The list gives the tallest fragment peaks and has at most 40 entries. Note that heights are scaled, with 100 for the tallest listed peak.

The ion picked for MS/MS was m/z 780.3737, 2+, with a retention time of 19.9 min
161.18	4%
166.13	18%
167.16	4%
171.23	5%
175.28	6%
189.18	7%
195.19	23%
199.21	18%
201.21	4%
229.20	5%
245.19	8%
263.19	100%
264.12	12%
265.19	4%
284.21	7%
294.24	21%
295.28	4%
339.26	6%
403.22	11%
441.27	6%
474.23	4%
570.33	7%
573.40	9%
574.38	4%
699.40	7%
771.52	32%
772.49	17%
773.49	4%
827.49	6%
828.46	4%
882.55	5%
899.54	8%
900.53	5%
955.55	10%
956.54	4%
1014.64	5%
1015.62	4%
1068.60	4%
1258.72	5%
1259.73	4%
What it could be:
1. STLDEDQPTPAMVR (almost certain)
PTMs: none | Elemental formula: C64H106N18O25S | Precursor mass error: +2.0 ppm | Matched intensity: 18% | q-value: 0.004 | Source protein: Laminin subunit beta-2 (LOC726736, A0A7M7H5U2) | Precursor neutral mass: 1558.733 Da | Stretches of unproven order: S1-T2, L3-E5, Q7-T9, P10-V13
Fragment assignments:
161.18	4% [a2+]
166.13	18% [?]
167.16	4% [?]
171.23	5% [b2-H2O+]
175.28	6% [y1+]
189.18	7% [b2+]
195.19	23% [?]
199.21	18% [?]
201.21	4% [?]
229.20	5% [?]
245.19	8% [?]
263.19	100% [?]
264.12	12% [?]
265.19	4% [?]
284.21	7% [b3-H2O+]
294.24	21% [?]
295.28	4% [?]
339.26	6% [?]
403.22	11% [?]
441.27	6% [y8-H2O++]
474.23	4% [?]
570.33	7% [?]
573.40	9% [y5+]
574.38	4% [y5+ iso1]
699.40	7% [?]
771.52	32% [?]
772.49	17% [?]
773.49	4% [?]
827.49	6% [?]
828.46	4% [?]
882.55	5% [y8-NH3+]
899.54	8% [y8+]
900.53	5% [y8+ iso1]
955.55	10% [?]
956.54	4% [?]
1014.64	5% [y9+]
1015.62	4% [y9+ iso1]
1068.60	4% [?]
1258.72	5% [?]
1259.73	4% [?]

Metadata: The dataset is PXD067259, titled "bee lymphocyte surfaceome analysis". Organism: Apis mellifera. Conditions of this sample: material: hemocytes; extract: cell-surface tryptic shaving peptides. Digestion: trypsin. MS2 spectra: HCD, acquired on Orbitrap Exploris 240. Fragment m/z values are accurate only to about 0.5.